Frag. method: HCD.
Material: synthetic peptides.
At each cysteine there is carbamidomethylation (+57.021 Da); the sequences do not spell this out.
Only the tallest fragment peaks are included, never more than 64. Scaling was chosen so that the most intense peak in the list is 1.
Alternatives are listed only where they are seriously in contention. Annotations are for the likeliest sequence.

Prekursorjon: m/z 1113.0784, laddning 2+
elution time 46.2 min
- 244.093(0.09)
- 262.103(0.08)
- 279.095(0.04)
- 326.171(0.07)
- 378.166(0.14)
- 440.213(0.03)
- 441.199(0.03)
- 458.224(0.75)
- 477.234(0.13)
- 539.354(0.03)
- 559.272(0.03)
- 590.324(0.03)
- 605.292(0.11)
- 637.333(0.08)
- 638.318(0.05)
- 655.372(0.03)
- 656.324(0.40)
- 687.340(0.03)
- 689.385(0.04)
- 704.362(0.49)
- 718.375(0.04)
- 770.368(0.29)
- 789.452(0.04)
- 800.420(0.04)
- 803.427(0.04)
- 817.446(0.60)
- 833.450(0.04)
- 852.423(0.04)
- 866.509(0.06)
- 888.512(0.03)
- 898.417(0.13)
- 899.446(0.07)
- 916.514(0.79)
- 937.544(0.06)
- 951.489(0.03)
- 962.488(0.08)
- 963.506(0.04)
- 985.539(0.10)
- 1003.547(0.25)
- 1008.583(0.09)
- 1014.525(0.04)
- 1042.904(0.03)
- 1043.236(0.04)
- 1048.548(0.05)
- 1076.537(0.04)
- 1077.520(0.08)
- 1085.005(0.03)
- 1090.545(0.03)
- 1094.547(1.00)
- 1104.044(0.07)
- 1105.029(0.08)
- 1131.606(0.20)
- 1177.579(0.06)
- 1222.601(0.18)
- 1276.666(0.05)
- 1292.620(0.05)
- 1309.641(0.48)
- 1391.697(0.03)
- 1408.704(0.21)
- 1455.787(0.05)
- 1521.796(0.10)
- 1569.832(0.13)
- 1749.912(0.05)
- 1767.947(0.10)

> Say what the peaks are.
262.10 (y2 +EN), 458.22 (y4 +PV), 559.27 (y5 +T), 656.32 (y6 +P), 770.37 (y7 +N), 898.42 (y8 +Q), 1094.55 (y10 +PV), 1222.60 (y11 +Q), 1309.64 (y12 +S), 1408.70 (y13 +V), 1521.80 (y14 +I), 279.10 (b2 +DY), 378.17 (b3 +V), 477.23 (b4 +V), 605.29 (b5 +Q), 704.36 (b6 +V), 817.45 (b7 +I), 916.51 (b8 +V), 1003.55 (b9 +S), 1131.61 (b10 +Q), 1455.79 (b13 +PVQ), 1569.83 (b14 +N), 244.09 (y2-H2O), 440.21 (y4-H2O), 441.20 (y4-NH3), 638.32 (y6-H2O), 1076.54 (y10-H2O), 1077.52 (y10-NH3), 1292.62 (y12-NH3), 687.34 (b6-NH3), 800.42 (b7-NH3), 985.54 (b9-H2O), 1749.91 (b16-H2O), 789.45 (a7), 326.17 (int. PVE), 637.33 (int. PVQNPT)

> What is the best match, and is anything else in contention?
DYVVQVIVSQPVQNPTPVEN (99%)